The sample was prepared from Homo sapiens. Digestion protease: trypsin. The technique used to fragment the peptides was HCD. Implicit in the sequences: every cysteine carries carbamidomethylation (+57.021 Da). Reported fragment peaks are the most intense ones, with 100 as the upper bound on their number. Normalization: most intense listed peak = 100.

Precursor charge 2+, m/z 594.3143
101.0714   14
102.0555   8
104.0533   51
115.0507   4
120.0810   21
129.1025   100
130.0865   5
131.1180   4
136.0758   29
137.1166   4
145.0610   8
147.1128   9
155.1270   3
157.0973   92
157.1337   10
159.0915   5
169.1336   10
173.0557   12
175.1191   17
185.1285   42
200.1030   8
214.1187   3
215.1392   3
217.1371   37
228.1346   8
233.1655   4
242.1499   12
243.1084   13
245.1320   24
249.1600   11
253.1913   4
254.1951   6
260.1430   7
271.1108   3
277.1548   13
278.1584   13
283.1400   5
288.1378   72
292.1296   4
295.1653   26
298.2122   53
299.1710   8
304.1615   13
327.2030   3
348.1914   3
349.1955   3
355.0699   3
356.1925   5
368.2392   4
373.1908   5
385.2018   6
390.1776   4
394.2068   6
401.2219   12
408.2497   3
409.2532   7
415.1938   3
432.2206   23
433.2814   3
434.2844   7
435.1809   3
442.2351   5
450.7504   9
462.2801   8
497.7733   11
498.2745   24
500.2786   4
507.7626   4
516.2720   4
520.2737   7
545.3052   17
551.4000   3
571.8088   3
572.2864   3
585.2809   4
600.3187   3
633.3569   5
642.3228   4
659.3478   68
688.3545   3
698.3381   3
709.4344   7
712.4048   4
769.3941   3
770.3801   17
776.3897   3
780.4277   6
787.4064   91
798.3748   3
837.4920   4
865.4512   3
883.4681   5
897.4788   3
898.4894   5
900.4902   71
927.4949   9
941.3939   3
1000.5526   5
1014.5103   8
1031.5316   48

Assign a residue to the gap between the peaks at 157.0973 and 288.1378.
Subtraction gives 131.0405, which matches the residue mass of methionine (M) (131.0405).

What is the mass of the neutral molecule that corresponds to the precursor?
With 1.00728 as the proton mass, (m/z − 1.00728) × 2 = 1186.614 Da.

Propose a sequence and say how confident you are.
[+43.0058]-IMLQNLQER
Est. probability: 0.99

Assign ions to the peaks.
101.0714: immonium Q | 102.0555: immonium E | 104.0533: immonium M | 129.1025: a1 | 157.0973: b1 | 175.1191: y1 | 217.1371: int. ML-CO | 228.1346: int. NL | 242.1499: int. LQ | 243.1084: int. QN | 245.1320: int. ML | 260.1430: a2 | 288.1378: b2 | 304.1615: y2 | 356.1925: int. LQN | 373.1908: int. MLQ | 385.2018: y6-H2O^2 | 394.2068: y6^2 | 401.2219: b3 | 415.1938: y3-NH3 | 432.2206: y3 | 442.2351: y7-NH3^2 | 450.7504: y7^2 | 516.2720: y8^2 | 545.3052: y4 | 642.3228: y5-NH3 | 659.3478: y5 | 769.3941: y6-H2O | 770.3801: y6-NH3 | 787.4064: y6 | 883.4681: y7-NH3 | 900.4902: y7 | 1014.5103: y8-NH3 | 1031.5316: y8

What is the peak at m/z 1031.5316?
You are looking at y8 at m/z 1031.5316, which corresponds to the last 8 residues (MLQNLQER), charge 1+.